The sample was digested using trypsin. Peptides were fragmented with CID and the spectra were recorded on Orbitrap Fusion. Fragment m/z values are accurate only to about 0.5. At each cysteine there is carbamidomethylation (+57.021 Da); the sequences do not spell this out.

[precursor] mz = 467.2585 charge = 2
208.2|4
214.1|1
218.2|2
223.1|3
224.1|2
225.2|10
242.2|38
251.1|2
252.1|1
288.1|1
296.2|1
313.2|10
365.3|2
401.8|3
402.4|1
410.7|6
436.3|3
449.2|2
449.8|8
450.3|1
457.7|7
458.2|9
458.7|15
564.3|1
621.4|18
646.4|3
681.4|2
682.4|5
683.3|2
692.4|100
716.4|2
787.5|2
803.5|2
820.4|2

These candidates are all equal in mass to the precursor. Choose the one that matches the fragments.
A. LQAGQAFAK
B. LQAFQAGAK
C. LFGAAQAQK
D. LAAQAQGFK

Result: A, LQAGQAFAK. Tally of matched b and y ions: 12 for A, 9 for B, 3 for C and 3 for D.

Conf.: 99%
Identified fragments: {"218.2": "y2", "365.3": "y3", "436.3": "y4", "621.4": "y6", "692.4": "y7", "410.7": "y8^2", "242.2": "b2", "313.2": "b3", "716.4": "b7", "787.5": "b8", "225.2": "b2-NH3", "458.2": "prec-H2O^2"}